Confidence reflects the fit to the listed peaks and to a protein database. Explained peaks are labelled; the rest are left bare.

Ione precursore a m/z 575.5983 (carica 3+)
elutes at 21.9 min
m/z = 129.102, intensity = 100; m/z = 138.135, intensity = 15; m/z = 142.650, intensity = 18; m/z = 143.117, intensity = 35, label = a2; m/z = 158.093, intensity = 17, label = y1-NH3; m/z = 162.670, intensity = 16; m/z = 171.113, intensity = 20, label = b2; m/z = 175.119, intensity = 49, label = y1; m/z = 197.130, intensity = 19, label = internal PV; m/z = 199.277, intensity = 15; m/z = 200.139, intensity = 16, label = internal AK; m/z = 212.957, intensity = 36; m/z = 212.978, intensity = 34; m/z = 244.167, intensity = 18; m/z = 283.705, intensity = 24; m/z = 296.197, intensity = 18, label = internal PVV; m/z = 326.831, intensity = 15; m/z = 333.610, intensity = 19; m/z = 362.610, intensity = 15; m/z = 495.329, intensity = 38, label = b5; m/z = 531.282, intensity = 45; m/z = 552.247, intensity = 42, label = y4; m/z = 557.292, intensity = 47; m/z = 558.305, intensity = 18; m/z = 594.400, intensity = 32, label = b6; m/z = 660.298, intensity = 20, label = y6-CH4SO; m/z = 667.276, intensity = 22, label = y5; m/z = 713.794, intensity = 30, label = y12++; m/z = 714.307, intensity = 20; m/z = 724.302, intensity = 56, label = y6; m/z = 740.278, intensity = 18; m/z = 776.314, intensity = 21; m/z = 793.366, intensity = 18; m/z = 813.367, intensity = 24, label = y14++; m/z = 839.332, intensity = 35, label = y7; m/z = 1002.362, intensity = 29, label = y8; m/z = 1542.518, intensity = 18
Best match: VAKPVVEM[Dioxidation]DGDEM[Oxidation]TR
How sure: 0.90
Modified residues: dioxidation on M8 and oxidation on M13
Elemental formula: C69H117N19O28S2
Precursor mass error: -1.5 ppm
Matched intensity: 49%
Cleavages seen: 11 of 14
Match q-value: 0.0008
Protein: Isocitrate dehydrogenase [NADP], mitochondrial (IDH2, Q04467)
Residues: 46-60
Neutral mass: 1723.773 Da

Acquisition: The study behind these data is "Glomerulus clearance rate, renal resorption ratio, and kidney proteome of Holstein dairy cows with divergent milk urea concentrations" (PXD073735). Sample source (organism): Bos taurus. Conditions of this sample: strain: German Holstein; material: kidney cortex and medulla; medium: total mixed ration, 15% crude protein. The enzyme used for digestion was trypsin. The mass spectrometer used for acquisition was Q Exactive HF.